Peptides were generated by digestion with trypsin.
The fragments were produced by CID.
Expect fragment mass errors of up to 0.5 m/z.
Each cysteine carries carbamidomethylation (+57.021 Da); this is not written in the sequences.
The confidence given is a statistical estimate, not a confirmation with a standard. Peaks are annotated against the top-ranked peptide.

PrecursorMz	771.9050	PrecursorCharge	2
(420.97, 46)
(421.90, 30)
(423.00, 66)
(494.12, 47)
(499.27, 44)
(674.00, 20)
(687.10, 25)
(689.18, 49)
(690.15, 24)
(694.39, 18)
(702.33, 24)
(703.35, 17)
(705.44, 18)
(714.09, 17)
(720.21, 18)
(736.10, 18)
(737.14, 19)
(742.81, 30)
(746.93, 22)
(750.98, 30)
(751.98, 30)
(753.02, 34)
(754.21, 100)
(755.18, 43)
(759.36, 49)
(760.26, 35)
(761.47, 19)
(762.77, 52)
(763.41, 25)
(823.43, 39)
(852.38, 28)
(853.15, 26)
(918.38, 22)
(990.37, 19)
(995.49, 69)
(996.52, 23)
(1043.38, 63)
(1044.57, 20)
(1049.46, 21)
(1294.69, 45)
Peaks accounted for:
ion	m/z
y(9)	995.49
parent-H2O++	762.77
y(4)	494.12
y(12)	1294.69
y(7)	823.43
b(7)-H2O	702.33
y(9) iso1	996.52
b(9)-H2O	918.38
b(10)	1049.46
b(7)	720.21
y(6)	694.39
Peptide call: TFADITAESLSIFK (strong)
PTMs: none | Elemental formula: C71H111N15O23 | Theoretical neutral mass: 1541.7977 Da | Precursor error: -1.5 ppm | Share of listed intensity explained: 28% | Bond coverage: 5 of 13 | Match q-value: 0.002 | Observed mass: 1541.795 Da